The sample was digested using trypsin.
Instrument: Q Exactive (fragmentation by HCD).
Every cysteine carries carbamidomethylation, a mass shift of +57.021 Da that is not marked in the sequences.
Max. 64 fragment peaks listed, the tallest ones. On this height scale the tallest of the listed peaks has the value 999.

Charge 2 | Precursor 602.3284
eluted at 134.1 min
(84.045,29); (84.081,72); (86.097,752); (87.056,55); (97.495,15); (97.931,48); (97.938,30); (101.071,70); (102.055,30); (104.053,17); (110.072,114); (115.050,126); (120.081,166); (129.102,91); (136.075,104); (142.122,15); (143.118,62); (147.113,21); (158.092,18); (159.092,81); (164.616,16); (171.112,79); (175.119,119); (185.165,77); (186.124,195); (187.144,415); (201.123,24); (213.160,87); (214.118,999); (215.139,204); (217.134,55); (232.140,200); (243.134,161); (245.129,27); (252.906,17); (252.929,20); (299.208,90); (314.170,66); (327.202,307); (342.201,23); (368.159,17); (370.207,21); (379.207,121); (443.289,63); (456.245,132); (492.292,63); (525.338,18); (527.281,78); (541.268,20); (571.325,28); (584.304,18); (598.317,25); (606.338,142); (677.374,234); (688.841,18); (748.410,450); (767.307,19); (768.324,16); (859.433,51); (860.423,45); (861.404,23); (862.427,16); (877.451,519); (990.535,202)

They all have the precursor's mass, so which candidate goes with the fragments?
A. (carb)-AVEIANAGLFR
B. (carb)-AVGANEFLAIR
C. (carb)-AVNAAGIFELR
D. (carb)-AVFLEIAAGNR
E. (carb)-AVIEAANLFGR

E
Series b and y, matched ions: 9 for A, 4 for B, 4 for C, 4 for D and 15 for E.

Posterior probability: 0.90
Ions assigned:
  175.119 y1
  232.140 y2
  379.207 y3
  492.292 y4
  606.338 y5
  677.374 y6
  748.410 y7
  877.451 y8
  990.535 y9
  115.050 b1
  214.118 b2
  327.202 b3
  456.245 b4
  527.281 b5
  598.317 b6
  158.092 y1-NH3
  859.433 y8-H2O
  860.423 y8-NH3
  87.056 a1
  186.124 a2
  299.208 a3
  185.165 int. VI-CO
  213.160 int. VI
  215.139 int. IE-CO
  243.134 int. IE
  314.170 int. IEA
  342.201 int. VIE
  370.207 int. AANL
  84.045 E-H2O immonium
  86.097 L/I immonium
  102.055 E immonium
  120.081 F immonium